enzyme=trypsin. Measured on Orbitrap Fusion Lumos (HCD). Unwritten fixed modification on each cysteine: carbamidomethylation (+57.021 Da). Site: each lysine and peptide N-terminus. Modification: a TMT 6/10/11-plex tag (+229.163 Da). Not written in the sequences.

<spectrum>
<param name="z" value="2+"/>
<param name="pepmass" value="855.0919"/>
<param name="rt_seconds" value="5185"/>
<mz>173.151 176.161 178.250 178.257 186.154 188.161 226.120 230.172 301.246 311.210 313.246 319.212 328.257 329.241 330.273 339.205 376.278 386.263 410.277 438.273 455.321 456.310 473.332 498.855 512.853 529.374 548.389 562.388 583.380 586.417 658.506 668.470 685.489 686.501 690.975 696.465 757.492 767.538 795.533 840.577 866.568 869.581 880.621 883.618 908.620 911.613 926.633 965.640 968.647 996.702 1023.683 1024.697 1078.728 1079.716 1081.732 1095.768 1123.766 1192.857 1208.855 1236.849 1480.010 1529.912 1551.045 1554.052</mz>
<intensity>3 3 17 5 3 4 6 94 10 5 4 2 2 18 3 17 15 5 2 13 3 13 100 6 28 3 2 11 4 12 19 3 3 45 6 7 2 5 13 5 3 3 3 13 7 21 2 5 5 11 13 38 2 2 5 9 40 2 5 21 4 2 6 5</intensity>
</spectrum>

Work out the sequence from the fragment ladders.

The precursor at m/z 855.0919, charge 2+, has a neutral mass of 1708.169 Da.

Series: y; read from: C-terminus; start: water plus a proton (19.018):
y1 376.278: +357.260 = K(+229.16)
y2 473.332: +97.054 = P
y3 586.417: +113.085 = L/I
y4 685.489: +99.072 = V
y? 926.633: +241.144 = possibly L/I + Q (order not shown)
y? 1023.683: +97.050 = P
Interval from the last y ion to the full peptide (MH+): 685.49 = possibly K(+229.16) + V, after taking off the terminal +229.16 (order not shown)

Series: b; read from: N-terminus; start: a proton (1.007):
b1 329.241: +328.234 = V with the terminal +229.16
b2 686.501: +357.260 = K(+229.16)
b4 840.577: +154.076 = possibly G + P (order not shown)
b5 911.613: +71.036 = A
b6 1024.697: +113.084 = L/I
b7 1123.766: +99.069 = V
b8 1236.849: +113.083 = L/I
From: last b ion; to: whole peptide (MH+ - H2O); difference: 454.32 = possibly K(+229.16) + P (order not shown)

Given the precursor mass, the b ion at 840.577 and the y ion at 926.633 break bonds that are 57.03 apart: G

Matched peptide: VKPGALVIPK. Calculated mass: 1708.158 Da. The ladders do not distinguish L from I.

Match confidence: very strong, 99%
Peak identities:
226.120,int. PGA
230.172,tag ion
301.246,a1
329.241,b1
339.205,int. PGAL
376.278,y1
438.273,int. PGALV
455.321,y2-H2O
456.310,b5^2+
473.332,y2
512.853,b6^2+
562.388,b7^2+
583.380,int. KPGA
586.417,y3
658.506,a2
685.489,y4
686.501,b2
690.975,y9^2+
840.577,b4
883.618,a5
911.613,b5
926.633,y7
996.702,a6
1023.683,y8
1024.697,b6
1095.768,a7
1123.766,b7
1208.855,a8
1236.849,b8